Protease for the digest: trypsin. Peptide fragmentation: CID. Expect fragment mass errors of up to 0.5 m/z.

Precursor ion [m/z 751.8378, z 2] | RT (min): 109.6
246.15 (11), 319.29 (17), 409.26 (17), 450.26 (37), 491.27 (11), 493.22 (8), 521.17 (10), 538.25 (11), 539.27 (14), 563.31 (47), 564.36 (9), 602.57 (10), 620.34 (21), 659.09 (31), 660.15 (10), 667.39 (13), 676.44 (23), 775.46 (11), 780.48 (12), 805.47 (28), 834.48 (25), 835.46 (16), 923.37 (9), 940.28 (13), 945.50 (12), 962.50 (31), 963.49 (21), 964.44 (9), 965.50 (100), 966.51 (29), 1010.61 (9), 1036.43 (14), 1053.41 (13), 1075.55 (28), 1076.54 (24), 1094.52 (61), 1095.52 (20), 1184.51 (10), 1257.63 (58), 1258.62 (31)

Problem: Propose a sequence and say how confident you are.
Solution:
#1 MNYEC(cam)EILMTAK 0.99

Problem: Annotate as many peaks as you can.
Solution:
b2 246.15
y3 319.29
b3 409.26
y4 450.26
b4-NH3 521.17
b4 538.25
y5 563.31
y5 isotope 564.36
y10-H2O++ 620.34
y6 676.44
y7 805.47
b7-NH3 923.37
b7 940.28
y8 965.50
y8 isotope 966.51
b8-NH3 1036.43
b8 1053.41
y9 1094.52
y9 isotope 1095.52
b9 1184.51
y10 1257.63
y10 isotope 1258.62

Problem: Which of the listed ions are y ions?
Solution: y3, y4, y5, y6, y7, y8, y9 and y10.

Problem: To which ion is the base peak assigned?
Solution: Assignment for m/z 965.50: y8, i.e. the last 8 residues (CEILMTAK), charge 1+.

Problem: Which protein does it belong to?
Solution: Uncharacterized protein (B9G79_06935, A0A1Z3ND89, Bdellovibrio bacteriovorus), residues 139 to 150.

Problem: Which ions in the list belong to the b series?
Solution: b2, b3, b4, b7, b8 and b9.